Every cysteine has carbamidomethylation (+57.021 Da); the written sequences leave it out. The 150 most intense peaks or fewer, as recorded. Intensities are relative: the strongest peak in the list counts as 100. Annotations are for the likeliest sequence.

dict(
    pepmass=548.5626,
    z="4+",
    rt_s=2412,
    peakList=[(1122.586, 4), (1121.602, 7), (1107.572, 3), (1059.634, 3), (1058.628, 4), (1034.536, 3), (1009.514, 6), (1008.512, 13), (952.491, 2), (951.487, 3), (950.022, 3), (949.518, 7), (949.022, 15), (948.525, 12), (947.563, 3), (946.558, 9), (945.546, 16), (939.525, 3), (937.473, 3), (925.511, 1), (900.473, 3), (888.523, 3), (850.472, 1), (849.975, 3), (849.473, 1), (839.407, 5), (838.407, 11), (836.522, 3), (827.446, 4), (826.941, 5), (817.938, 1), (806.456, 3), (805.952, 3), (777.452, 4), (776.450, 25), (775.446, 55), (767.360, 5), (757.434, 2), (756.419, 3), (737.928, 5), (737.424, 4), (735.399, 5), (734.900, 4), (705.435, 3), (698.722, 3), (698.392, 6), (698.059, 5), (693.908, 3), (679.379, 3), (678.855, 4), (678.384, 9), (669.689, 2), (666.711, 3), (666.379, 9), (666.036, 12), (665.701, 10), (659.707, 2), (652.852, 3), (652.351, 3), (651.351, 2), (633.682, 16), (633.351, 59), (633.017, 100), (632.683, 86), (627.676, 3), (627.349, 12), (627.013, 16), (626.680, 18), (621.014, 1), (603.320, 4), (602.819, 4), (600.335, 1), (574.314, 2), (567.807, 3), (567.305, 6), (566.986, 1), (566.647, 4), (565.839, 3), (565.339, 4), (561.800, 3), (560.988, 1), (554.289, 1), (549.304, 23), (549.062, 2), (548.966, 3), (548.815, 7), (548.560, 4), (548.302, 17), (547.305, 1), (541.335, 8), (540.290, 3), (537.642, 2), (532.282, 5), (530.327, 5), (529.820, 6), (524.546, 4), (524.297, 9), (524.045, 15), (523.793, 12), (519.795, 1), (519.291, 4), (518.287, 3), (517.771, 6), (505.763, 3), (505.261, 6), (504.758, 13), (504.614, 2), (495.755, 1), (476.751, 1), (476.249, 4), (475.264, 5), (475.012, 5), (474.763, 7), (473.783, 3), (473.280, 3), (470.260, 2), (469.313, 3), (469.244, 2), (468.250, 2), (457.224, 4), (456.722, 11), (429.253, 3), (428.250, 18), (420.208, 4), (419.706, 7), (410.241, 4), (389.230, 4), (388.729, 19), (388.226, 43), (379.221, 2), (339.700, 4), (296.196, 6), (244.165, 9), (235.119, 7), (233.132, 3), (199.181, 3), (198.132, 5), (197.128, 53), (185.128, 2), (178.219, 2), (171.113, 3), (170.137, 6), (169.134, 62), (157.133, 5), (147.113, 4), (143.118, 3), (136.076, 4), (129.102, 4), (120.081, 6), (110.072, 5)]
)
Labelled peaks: 633.017 -> y19+++ isotope | 632.683 -> y19+++ | 169.134 -> a2+ | 633.351 -> y19+++ 2nd isotope | 775.446 -> y7+ | 197.128 -> b2+ | 388.226 -> y7++ | 776.450 -> y7+ isotope | 388.729 -> y7++ isotope | 428.250 -> y4+ | 945.546 -> y9+ | 633.682 -> y19+++ 3rd isotope | 949.022 -> y19++ isotope | 524.045 -> y21++++ isotope | 948.525 -> y19++ | 666.036 -> y20+++ isotope | 523.793 -> y21++++ | 665.701 -> y20+++ | 666.379 -> y20+++ 2nd isotope | 946.558 -> y9+ isotope | 244.165 -> y2+ | 524.297 -> y21++++ 2nd isotope | 678.384 -> y6+ | 541.335 -> y5+ | 548.815 -> prec++++ isotope | 949.518 -> y19++ 2nd isotope | 474.763 -> y19++++ | 235.119 -> int. PH | 296.196 -> b3+ | 529.820 -> y10++ | 170.137 -> a2+ isotope | 698.392 -> y21+++ isotope | 567.305 -> b12++ | 475.264 -> y19++++ 2nd isotope | 475.012 -> y19++++ isotope | 532.282 -> int. PHLPS | 198.132 -> b2+ isotope | 530.327 -> y10++ isotope | 737.928 -> y15++ isotope | 110.072 -> Imm-H | 157.133 -> int. LA-CO | 698.059 -> y21+++ | 565.339 -> y11++ | 777.452 -> y7+ 2nd isotope | 147.113 -> y1+ | 524.546 -> y21++++ 3rd isotope | 1058.628 -> y10+ | 129.102 -> y1-H2O+ | 548.560 -> prec++++ | 737.424 -> y15++ | 389.230 -> y7++ 2nd isotope | 339.700 -> y6++ | 410.241 -> y4-H2O+ | 566.647 -> y17+++ | 473.280 -> y9++ | 666.711 -> y20+++ 3rd isotope | 429.253 -> y4+ isotope | 652.852 -> b14++ isotope | 888.523 -> y8+ | 652.351 -> b14++ | 950.022 -> y19++ 3rd isotope | 939.525 -> y19-H2O++ | 698.722 -> y21+++ 2nd isotope | 567.807 -> b12++ isotope | 1059.634 -> y10+ isotope | 806.456 -> y16++ isotope | 947.563 -> y9+ 2nd isotope | 679.379 -> y6+ isotope | 565.839 -> y11++ isotope | 849.975 -> y17++ isotope | 143.118 -> int. LG-CO | 805.952 -> y16++ | 693.908 -> y14++ | 473.783 -> y9++ isotope | 171.113 -> int. LG | 549.062 -> prec++++ 2nd isotope | 185.128 -> int. LA | 379.221 -> y7-H2O++ | 537.642 -> y16+++ | 849.473 -> y17++ | 850.472 -> y17++ 2nd isotope | 621.014 -> b19+++ | 566.986 -> y17+++ isotope | 600.335 -> y18+++
Ranked matches:
1. VPVPTSHSGSLALGLPHLPSPK - 0.99
Mods: none
Molecular formula: C100H163N27O28
Precursor mass error: +2.4 ppm
Bonds covered: 19 of 21
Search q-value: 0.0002
Residues whose order the peaks leave open: G9-L11

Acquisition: The sample: run type: standard; material: synthetic tryptic peptide pool. Measured on Orbitrap Fusion ETD (HCD). The sample consists of synthetic peptides.